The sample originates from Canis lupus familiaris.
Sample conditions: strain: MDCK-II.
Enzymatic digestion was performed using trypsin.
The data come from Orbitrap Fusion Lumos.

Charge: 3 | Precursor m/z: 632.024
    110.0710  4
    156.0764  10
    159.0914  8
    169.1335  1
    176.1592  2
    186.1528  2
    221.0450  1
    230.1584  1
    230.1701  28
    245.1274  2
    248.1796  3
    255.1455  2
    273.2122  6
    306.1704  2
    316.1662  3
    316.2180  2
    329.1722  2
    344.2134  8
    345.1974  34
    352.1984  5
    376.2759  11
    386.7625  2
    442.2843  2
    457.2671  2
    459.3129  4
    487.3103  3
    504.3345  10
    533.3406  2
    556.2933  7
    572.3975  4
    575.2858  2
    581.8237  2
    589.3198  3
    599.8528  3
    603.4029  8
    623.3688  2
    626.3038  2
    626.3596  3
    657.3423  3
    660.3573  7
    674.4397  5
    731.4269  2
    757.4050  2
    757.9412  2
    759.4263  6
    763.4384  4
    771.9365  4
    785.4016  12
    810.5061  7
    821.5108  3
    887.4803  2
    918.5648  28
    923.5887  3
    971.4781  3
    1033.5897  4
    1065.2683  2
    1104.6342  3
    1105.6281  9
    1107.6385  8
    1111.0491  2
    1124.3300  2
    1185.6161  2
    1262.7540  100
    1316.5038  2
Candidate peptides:
1. [+229.1629]-NPDTQWITK[+229.1629]PVH, 99%
Modifications: a TMT 6/10/11-plex tag on the N-terminus and a TMT 6/10/11-plex tag on K9
Molecular formula: C81[13C]8H138N20[15N]2O23
Backbone bonds with an ion: 10 of 11
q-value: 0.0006
Protein match: Large ribosomal subunit protein eL15 (RPL15, E2QXF3)
Location: 145-156
Neutral mass: 1893.050 Da
Termini: one end was not made by the enzyme
Order not fixed by the main ion series: P2-D3
Interpreted peaks:
- immonium H, 110.0710
- y(1), 156.0764
- immonium W, 159.0914
- tag ion, 230.1701
- y(2), 255.1455
- a(1), 316.2180
- b(1), 344.2134
- y(3), 352.1984
- b(3), 556.2933
- int ITK[+229.1629], 572.3975
- b(4), 657.3423
- a(5), 757.4050
- b(9)^2, 771.9365
- b(5), 785.4016
- y(5), 810.5061
- y(6), 923.5887
- b(6), 971.4781
- b(8), 1185.6161